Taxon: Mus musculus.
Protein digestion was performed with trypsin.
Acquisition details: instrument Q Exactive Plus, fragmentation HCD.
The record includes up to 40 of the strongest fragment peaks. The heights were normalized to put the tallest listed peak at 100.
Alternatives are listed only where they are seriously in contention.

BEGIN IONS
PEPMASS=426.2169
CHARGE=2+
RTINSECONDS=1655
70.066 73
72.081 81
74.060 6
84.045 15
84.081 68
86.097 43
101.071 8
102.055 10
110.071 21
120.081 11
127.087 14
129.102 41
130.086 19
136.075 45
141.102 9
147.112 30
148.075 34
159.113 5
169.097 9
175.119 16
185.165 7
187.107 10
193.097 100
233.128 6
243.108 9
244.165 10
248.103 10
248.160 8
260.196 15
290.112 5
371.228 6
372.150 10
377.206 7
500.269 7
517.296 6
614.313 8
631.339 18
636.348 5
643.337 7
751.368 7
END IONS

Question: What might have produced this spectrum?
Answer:
* YGNQELK (prob. 0.98)

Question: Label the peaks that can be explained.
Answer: 84.045 is E-H2O immonium, 84.081 is K-NH3 immonium, 86.097 is L/I immonium, 101.071 is Q immonium, 102.055 is E immonium, 129.102 is y1-H2O+, 130.086 is y1-NH3+, 136.075 is Y immonium, 147.112 is y1+, 193.097 is a2+, 260.196 is y2+, 371.228 is y3-H2O+, 372.150 is NQE internal, 500.269 is y4-NH3+, 517.296 is y4+, 614.313 is y5-NH3+, 631.339 is y5+

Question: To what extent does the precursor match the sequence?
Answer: The error is +0.9 ppm relative to the theoretical m/z of 426.2165.

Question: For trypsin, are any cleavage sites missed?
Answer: No missed cleavages.

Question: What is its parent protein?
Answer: 1-acyl-sn-glycerol-3-phosphate acyltransferase gamma (Agpat3, Q9D517), residues 367 to 373.